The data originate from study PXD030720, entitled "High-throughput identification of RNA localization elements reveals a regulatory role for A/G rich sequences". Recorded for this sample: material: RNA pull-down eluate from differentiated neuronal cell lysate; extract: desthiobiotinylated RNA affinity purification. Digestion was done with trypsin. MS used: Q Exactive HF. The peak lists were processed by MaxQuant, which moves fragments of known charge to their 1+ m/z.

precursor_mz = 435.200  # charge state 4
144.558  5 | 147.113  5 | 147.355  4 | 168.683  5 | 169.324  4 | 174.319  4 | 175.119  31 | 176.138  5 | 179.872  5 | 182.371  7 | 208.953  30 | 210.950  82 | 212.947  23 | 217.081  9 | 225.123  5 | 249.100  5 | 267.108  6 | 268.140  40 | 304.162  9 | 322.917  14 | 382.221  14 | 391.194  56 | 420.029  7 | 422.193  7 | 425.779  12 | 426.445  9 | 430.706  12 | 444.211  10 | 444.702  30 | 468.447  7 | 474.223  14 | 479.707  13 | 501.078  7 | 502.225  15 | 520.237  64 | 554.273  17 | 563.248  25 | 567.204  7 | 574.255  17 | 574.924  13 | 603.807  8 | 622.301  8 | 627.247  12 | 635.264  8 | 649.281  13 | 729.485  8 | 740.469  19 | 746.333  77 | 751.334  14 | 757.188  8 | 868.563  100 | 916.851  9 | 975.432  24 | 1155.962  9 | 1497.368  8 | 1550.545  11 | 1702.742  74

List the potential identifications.
1) QRPQEEHSPEESER - 99%

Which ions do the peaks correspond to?
  175.119 y1
  268.140 b2-NH3
  304.162 y2
  382.221 b3
  391.194 y3
  444.211 b7-H2O^2
  444.702 b7-NH3^2
  502.225 y4-H2O
  520.237 y4
  622.301 b5-NH3
  649.281 y5
  746.333 y6
  751.334 b6-NH3
  975.432 b8-NH3

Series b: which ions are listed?
b3.